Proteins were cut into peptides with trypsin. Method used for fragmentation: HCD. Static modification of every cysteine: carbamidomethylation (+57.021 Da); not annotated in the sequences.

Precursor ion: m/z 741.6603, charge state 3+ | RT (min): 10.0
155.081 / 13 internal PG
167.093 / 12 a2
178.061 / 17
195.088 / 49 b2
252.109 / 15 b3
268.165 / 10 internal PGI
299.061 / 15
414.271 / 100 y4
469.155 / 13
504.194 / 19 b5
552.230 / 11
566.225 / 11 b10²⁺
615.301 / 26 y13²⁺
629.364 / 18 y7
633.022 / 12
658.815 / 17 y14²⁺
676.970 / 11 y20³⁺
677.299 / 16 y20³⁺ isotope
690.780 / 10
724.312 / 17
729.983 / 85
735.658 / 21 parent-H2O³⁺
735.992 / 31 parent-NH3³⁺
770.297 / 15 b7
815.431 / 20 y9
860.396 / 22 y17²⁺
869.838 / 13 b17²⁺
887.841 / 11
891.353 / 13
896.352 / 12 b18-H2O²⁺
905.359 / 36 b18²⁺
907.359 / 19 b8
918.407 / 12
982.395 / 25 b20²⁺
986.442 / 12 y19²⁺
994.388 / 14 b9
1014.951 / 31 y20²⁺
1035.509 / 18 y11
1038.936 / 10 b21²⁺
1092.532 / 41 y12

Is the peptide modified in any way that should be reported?
Nope.

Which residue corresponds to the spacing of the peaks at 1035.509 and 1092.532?
Taking the difference yields 57.023, in agreement with glycine (G), residue mass 57.021.

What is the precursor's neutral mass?
First m/z − 1.00728, then × 3: 2221.959 Da.

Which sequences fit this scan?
{"GHGHDHEHSHGGYGESGAPGIK": 0.98}